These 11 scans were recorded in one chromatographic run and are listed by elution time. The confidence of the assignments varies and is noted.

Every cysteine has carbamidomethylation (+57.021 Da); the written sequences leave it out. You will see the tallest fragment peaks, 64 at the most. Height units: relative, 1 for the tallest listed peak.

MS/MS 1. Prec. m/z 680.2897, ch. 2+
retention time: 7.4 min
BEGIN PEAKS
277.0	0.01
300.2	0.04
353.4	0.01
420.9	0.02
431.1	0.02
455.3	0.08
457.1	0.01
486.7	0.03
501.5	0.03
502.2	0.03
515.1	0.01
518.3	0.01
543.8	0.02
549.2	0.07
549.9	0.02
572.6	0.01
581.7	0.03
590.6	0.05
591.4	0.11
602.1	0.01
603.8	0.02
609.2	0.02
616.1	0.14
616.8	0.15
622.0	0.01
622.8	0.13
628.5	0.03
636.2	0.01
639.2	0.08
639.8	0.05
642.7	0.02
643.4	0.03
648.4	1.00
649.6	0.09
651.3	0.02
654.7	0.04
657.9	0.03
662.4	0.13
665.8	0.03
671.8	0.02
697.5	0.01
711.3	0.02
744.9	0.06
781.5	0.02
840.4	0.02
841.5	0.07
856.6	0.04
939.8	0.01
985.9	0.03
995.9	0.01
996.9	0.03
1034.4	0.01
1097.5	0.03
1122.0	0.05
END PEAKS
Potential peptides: not identified
Precursor neutral mass: 1358.565 Da

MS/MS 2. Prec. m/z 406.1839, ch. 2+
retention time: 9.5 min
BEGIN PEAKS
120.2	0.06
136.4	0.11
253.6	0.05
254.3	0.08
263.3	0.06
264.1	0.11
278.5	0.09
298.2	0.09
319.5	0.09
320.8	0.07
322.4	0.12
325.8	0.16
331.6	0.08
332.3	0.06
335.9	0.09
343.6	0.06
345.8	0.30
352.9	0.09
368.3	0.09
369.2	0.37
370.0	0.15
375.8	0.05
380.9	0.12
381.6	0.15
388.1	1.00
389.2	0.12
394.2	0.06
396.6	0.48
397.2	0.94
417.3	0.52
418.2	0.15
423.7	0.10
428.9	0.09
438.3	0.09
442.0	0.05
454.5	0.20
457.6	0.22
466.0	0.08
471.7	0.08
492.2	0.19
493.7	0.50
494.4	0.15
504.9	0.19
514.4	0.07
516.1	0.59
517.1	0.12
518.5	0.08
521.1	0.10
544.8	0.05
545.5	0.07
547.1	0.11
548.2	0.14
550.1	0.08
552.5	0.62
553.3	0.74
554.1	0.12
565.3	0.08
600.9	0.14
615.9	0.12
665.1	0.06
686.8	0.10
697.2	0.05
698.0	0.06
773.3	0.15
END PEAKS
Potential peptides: no peptide assigned
Precursor neutral mass: 810.353 Da

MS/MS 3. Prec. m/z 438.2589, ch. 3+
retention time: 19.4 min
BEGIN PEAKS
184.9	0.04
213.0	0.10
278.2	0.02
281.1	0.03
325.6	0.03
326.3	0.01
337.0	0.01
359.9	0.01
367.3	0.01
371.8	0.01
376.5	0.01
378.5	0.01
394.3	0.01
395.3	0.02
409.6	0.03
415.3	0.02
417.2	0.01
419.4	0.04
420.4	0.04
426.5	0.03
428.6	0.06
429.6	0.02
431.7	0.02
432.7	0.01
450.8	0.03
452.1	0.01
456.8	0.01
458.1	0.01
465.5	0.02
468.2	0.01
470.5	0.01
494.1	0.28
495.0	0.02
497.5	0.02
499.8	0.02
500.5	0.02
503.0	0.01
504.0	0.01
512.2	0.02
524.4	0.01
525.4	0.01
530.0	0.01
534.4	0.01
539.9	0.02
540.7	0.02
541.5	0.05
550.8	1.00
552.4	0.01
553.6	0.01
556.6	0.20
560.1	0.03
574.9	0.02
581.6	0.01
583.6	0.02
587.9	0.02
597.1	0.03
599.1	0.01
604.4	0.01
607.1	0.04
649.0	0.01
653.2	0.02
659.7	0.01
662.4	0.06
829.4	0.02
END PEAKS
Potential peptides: unassigned
Precursor neutral mass: 1311.755 Da

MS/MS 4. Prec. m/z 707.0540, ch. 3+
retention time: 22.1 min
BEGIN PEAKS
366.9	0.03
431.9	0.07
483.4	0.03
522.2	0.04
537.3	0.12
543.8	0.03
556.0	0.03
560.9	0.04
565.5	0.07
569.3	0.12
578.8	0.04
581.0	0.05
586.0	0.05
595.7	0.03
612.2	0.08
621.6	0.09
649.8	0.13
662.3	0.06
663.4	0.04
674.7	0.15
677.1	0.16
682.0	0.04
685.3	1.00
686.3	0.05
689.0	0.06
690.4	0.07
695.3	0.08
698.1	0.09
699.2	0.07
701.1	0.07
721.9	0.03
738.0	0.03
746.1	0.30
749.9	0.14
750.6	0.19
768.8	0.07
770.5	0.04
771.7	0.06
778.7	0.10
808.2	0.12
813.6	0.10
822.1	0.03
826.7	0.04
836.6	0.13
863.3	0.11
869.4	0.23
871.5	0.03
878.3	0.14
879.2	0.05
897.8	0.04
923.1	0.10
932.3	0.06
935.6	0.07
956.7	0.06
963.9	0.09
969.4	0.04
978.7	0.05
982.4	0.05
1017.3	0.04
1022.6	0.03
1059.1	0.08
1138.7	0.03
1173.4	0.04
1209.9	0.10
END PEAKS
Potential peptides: {"IVLAEKNTITSAQPTNYQK": "80%"}
Precursor neutral mass: 2118.140 Da
Peak annotations:
y(7): 878.3
y(10)^2+: 569.3
b(8): 869.4
b(11)^2+: 586.0
b(12)^2+: 621.6
b(13)^2+: 685.3
b(17)^2+: 923.1
y(7) iso1: 879.2

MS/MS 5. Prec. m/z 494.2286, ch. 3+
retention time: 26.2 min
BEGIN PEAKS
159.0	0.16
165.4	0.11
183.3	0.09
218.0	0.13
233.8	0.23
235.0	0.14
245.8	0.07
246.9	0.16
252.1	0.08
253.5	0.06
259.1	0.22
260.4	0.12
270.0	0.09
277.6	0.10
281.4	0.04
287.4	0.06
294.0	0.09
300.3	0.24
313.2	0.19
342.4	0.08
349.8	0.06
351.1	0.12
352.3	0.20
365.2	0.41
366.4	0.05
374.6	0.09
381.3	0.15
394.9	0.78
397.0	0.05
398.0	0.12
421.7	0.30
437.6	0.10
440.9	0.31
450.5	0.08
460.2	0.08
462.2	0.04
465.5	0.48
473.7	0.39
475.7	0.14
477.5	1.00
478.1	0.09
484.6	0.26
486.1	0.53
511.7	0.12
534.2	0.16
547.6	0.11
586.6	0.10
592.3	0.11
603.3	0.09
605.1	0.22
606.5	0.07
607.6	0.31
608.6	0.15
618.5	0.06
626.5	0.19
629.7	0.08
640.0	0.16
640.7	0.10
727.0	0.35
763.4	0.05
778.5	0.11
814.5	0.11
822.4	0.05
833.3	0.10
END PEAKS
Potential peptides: unassigned
Precursor neutral mass: 1479.664 Da

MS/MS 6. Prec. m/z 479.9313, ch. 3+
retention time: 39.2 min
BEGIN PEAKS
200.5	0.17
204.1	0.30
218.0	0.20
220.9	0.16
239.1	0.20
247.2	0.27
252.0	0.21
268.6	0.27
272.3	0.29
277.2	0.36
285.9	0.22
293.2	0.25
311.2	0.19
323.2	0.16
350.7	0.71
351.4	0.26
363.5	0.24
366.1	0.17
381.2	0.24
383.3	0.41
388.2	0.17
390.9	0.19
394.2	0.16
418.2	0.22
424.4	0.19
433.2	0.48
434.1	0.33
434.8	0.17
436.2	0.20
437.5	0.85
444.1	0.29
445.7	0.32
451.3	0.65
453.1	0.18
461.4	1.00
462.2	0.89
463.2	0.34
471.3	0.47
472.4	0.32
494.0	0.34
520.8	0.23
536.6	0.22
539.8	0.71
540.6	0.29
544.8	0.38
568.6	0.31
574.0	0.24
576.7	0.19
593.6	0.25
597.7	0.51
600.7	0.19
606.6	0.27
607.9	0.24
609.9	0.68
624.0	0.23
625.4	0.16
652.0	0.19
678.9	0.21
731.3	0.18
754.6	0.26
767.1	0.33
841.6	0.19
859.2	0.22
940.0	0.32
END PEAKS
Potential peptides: no confident match
Precursor neutral mass: 1436.772 Da

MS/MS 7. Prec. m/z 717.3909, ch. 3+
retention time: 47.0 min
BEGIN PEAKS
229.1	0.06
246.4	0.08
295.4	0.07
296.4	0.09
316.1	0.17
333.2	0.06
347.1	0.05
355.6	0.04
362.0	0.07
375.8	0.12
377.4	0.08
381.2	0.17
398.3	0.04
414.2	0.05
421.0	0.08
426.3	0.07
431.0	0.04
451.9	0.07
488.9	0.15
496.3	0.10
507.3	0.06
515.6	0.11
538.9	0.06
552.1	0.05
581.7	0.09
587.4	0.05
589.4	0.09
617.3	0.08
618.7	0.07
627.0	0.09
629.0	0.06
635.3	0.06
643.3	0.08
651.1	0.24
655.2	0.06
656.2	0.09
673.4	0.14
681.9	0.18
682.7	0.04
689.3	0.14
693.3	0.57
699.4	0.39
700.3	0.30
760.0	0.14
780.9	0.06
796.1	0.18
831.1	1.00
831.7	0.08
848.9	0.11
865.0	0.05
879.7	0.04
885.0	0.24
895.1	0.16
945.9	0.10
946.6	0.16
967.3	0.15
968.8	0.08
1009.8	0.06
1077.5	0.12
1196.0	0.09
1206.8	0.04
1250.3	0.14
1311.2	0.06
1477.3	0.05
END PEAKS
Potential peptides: no confident match
Precursor neutral mass: 2149.151 Da

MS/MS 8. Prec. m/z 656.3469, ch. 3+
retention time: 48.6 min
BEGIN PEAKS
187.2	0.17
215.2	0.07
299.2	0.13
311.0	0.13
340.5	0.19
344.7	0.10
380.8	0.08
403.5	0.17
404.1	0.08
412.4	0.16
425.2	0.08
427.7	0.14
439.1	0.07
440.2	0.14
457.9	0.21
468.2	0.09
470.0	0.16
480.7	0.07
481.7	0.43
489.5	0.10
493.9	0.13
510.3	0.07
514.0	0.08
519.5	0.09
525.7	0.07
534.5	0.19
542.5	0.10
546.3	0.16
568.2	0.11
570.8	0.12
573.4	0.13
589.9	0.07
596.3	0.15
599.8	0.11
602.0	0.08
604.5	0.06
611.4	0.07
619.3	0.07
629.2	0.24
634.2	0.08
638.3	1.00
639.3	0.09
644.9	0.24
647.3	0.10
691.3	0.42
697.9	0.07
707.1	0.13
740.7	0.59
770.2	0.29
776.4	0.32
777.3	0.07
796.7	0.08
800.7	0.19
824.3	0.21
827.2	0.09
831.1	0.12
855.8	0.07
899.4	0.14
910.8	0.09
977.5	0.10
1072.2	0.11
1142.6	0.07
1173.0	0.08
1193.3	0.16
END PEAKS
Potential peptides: no confident match
Precursor neutral mass: 1966.019 Da

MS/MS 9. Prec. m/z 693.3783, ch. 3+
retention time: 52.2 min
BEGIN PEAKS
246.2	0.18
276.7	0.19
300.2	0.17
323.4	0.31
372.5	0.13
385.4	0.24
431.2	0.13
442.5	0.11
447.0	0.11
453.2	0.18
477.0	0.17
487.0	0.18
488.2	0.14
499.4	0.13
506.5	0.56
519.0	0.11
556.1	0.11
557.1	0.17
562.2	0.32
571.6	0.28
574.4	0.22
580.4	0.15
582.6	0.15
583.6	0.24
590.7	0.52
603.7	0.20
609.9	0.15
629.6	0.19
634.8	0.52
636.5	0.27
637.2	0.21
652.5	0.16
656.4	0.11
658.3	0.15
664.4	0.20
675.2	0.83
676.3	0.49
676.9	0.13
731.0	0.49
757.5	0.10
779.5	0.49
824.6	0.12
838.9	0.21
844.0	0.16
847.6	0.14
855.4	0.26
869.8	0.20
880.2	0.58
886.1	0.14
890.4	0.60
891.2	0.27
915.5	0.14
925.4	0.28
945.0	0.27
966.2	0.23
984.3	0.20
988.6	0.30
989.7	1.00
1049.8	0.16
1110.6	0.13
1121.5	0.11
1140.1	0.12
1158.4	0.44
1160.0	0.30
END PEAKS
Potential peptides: none found
Precursor neutral mass: 2077.113 Da

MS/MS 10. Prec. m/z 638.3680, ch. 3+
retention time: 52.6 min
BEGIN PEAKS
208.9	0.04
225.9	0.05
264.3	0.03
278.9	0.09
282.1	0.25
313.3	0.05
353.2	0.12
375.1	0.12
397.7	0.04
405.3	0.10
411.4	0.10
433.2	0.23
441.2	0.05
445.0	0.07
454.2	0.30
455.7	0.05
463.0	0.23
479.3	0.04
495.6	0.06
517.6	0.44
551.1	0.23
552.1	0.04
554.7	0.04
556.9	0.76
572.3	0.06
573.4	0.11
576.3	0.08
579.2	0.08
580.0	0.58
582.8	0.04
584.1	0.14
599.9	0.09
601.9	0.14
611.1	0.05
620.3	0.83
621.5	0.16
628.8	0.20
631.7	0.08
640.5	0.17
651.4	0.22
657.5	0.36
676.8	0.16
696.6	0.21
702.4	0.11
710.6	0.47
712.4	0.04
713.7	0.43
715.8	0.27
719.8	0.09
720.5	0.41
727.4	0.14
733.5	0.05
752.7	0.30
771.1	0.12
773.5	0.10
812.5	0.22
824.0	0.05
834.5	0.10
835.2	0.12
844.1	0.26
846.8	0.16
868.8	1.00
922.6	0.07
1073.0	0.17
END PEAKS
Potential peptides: no confident match
Precursor neutral mass: 1912.082 Da

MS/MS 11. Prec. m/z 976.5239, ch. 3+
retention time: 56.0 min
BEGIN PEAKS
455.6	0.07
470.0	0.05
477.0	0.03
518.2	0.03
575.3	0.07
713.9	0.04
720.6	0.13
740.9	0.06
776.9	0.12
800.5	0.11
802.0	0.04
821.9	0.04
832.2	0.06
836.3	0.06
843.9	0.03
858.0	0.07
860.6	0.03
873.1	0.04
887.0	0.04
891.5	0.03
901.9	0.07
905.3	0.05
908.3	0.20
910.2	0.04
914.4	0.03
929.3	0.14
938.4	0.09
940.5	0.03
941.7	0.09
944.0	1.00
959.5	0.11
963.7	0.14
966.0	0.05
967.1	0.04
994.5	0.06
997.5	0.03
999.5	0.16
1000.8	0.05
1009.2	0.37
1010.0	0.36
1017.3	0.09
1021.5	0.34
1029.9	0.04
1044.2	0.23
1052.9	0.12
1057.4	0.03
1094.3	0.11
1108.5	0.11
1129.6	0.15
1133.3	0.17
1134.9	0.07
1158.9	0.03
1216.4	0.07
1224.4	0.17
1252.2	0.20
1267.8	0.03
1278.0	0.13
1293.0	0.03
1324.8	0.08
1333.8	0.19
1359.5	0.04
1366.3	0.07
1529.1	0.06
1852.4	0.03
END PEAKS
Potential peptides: unidentified
Precursor neutral mass: 2926.550 Da

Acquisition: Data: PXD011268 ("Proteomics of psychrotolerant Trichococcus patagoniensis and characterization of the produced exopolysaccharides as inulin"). Sample from Trichococcus patagoniensis. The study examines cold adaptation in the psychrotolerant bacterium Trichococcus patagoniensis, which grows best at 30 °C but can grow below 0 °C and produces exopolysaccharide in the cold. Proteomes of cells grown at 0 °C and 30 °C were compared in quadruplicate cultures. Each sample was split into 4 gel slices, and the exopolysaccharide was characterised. Protein digestion was performed with trypsin. Instrument = LTQ Orbitrap; fragmentation = CID. Fragment m/z values are accurate only to about 0.5.